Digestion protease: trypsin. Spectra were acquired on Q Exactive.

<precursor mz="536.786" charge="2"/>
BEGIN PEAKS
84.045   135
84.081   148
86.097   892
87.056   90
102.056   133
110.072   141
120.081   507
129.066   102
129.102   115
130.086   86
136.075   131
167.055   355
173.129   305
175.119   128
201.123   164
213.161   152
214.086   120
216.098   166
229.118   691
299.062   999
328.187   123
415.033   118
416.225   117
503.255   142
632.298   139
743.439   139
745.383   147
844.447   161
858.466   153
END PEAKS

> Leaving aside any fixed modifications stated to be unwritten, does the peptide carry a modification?
Nope.

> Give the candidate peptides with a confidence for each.
VEVIESPSGR
Confidence in the match: secure, 99%
Also possible: none in contention

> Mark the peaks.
[(86.097, "imm. L/I"), (229.118, "b2"), (201.123, "a2"), (844.447, "y8"), (745.383, "y7"), (503.255, "y5"), (632.298, "y6"), (84.045, "imm. E-18"), (102.056, "imm. E"), (175.119, "y1"), (328.187, "b3"), (416.225, "y4")]

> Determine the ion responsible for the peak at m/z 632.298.
The peak at m/z 632.298 is y6: the last 6 residues (ESPSGR), charge 1+.

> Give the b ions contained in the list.
b2 and b3.

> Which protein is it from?
Heat shock protein, HSP70, hsc70 (HSP70_3, B8C1V0, Thalassiosira pseudonana), residues 28 to 37.

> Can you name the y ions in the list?
y1, y4, y5, y6, y7 and y8.